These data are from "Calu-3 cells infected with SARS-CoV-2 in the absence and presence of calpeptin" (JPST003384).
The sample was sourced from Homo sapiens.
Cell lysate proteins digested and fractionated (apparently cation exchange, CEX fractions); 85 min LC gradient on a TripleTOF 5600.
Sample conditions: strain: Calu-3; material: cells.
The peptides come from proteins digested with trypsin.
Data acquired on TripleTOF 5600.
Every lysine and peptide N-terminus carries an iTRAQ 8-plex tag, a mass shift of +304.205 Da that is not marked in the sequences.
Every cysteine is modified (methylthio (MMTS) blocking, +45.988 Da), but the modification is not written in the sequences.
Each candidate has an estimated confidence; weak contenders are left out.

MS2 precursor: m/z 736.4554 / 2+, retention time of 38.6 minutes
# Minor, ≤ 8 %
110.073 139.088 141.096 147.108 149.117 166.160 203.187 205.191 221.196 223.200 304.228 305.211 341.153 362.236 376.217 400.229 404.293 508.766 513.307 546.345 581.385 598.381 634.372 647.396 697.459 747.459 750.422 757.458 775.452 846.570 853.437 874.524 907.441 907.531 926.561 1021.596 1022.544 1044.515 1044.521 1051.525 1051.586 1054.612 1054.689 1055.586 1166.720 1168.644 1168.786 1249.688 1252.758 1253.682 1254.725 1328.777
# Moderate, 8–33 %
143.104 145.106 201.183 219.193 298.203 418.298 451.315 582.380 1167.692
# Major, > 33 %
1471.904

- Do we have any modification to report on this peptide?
  No, none to report.

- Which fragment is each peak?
  * 305.211 = cleaved tag
* 418.298 = b1
* 451.315 = y1
* 546.345 = b2
* 598.381 = y2
* 647.396 = b3
* 697.459 = y3
* 747.459 = a4
* 757.458 = b4-H2O
* 775.452 = b4
* 874.524 = b5
* 926.561 = y5
* 1021.596 = b6
* 1054.612 = y6
* 1471.904 = parent

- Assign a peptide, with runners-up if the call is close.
  LQTQVFK (0.99)

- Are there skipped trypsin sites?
  Zero missed sites.

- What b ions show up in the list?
  b1, b2, b3, b4, b5 and b6.